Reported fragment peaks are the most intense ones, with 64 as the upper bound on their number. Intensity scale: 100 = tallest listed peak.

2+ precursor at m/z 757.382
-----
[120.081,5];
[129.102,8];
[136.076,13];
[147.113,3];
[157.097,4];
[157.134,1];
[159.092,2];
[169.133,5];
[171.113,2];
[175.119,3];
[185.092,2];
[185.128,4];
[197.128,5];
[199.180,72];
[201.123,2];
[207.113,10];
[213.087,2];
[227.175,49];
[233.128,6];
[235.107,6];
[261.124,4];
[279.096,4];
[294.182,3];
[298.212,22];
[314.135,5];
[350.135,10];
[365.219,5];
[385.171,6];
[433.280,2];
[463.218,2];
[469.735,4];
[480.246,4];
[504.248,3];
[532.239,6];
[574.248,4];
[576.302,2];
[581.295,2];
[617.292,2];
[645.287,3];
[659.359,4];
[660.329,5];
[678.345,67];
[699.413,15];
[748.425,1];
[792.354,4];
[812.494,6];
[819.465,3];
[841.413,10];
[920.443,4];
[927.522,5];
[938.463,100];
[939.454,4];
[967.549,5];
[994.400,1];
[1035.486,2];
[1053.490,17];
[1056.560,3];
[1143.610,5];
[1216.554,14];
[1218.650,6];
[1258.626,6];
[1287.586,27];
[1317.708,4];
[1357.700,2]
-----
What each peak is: 147.113 = y1 +K; 294.182 = y2 +F; 365.219 = y3 +A; 480.246 = y4 +D; 581.295 = y5 +T; 678.345 = y6 +P; 841.413 = y7 +Y; 938.463 = y8 +P; 469.735 = y8++; 1053.490 = y9 +D; 1216.554 = y10 +Y; 1287.586 = y11 +A; 227.175 = b2 +LI; 298.212 = b3 +A; 576.302 = b5 +YD; 129.102 = y1-H2O; 463.218 = y4-NH3; 660.329 = y6-H2O; 1035.486 = y9-H2O; 199.180 = a2; 157.134 = int(IA-CO); 185.092 = int(DP-CO); 185.128 = int(IA); 207.113 = int(AY-CO); 213.087 = int(DP); 233.128 = int(PY-CO); 235.107 = int(AY); 261.124 = int(PY); 279.096 = int(YD); 314.135 = int(PTD); 350.135 = int(AYD); 385.171 = int(PTDA); 532.239 = int(PTDAF); 574.248 = int(PYPTD); 645.287 = int(PYPTDA); 120.081 = imm F; 136.076 = imm Y
Candidate sequences:
- LIAYDPYPTDAFK (prob. 0.99)
Modified residues: none
Elemental formula: C73H104N14O21
Explained intensity: 83%
Backbone bonds with an ion: 11 of 12
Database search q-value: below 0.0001
Organism: Sordaria macrospora
Neutral mass: 1512.749 Da
Order taken from the database: none

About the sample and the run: Organism(s): Sordaria macrospora. Sample conditions: strain: R19027 (wild type); genotype: wild type; genome: PRJNA391581; material: mycelium; time: 7 days; medium: BMM liquid medium; method: trypsin digestion, pH 8. Digestion enzyme: trypsin.